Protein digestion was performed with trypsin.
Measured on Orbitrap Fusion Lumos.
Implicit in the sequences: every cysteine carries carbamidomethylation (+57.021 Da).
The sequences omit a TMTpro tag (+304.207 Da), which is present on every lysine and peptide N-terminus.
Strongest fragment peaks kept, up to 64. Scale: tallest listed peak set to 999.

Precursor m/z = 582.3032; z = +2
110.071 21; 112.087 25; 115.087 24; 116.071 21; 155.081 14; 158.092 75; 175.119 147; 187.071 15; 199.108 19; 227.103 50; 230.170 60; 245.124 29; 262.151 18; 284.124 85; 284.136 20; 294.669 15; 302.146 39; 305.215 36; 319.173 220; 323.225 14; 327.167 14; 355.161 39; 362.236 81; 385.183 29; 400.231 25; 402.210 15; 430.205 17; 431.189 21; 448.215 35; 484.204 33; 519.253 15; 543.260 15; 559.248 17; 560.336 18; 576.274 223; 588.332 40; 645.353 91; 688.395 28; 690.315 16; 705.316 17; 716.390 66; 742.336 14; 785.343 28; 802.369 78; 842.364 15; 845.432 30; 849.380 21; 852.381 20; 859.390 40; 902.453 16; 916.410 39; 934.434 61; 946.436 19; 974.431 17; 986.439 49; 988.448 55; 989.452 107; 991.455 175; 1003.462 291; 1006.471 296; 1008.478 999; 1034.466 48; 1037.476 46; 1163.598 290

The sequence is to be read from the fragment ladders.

The precursor at m/z 582.3032 with charge 2+ has a neutral mass of 1162.592 Da.

The y series goes from the C-terminus, and its starting value is water plus a proton (19.018):
y1 175.119: +156.101 = R
y2 262.151: +87.032 = S
y3 319.173: +57.022 = G
y4 448.215: +129.042 = a mass that would fit E
y5 519.253: +71.038 = A
y6 576.274: +57.021 = G
y7 705.316: +129.042 = E
y8 802.369: +97.053 = P
Spacing between the final y ion and MH+: 361.23 = G with the terminal +304.21

The b series is read from the N-terminus and starts from a proton (1.007):
b1 362.236: +361.229 = G with the terminal +304.21
b3 588.332: +226.096 = maybe E + P; order not shown
b4 645.353: +57.021 = G
b5 716.390: +71.037 = A
b6 845.432: +129.042 = a mass that would fit E
b7 902.453: +57.021 = G
Going from the last b ion to the whole peptide (MH+ minus water): 243.14 = maybe R + S; order not shown

Putting the steps together: GPEGA<gap 129.042>GSR. This is not a full sequence.

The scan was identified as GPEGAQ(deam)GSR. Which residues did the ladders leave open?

129.042 = Q(deam) (calculated 129.043)
The whole peptide comes to 1162.590 Da, against 1162.592 measured.

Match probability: 99%
Peak assignments:
* 112.087 = imm. R-NH3
* 158.092 = y1-NH3
* 175.119 = y1
* 245.124 = y2-NH3
* 262.151 = y2
* 284.124 = internal-PEG
* 302.146 = y3-NH3
* 305.215 = tag ion
* 319.173 = y3
* 355.161 = internal-PEGA
* 362.236 = b1
* 430.205 = y4-H2O
* 431.189 = y4-NH3
* 448.215 = y4
* 484.204 = internal-PEGAQ(deam)
* 519.253 = y5
* 559.248 = y6-NH3
* 560.336 = a3
* 576.274 = y6
* 588.332 = b3
* 645.353 = b4
* 688.395 = a5
* 705.316 = y7
* 716.390 = b5
* 785.343 = y8-NH3
* 802.369 = y8
* 845.432 = b6
* 902.453 = b7
* 1163.598 = p